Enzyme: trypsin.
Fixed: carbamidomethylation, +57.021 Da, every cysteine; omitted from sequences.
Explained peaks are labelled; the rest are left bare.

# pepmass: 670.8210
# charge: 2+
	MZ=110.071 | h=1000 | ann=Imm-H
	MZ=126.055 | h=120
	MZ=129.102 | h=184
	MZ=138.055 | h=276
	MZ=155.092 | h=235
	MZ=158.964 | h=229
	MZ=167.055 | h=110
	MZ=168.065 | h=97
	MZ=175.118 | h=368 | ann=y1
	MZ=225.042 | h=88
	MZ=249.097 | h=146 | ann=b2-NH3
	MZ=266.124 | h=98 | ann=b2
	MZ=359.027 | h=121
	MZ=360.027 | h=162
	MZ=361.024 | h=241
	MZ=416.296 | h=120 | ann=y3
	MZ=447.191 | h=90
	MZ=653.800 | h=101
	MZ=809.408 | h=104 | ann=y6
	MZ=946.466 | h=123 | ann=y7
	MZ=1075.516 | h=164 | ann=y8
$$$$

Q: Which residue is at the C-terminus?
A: Arginine, i.e. R.

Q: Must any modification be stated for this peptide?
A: None.

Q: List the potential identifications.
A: HQEHYDDIKR, almost certain

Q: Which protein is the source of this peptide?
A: Spectrin alpha chain, erythrocytic 1 (Spta1, D4A678), residues 1329 to 1338.

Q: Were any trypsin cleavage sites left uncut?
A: 1 altogether: after K9.

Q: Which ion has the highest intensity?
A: You are looking at Imm-H at m/z 110.071, which corresponds to the immonium ion of histidine.

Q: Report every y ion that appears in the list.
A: y1, y3, y6, y7 and y8.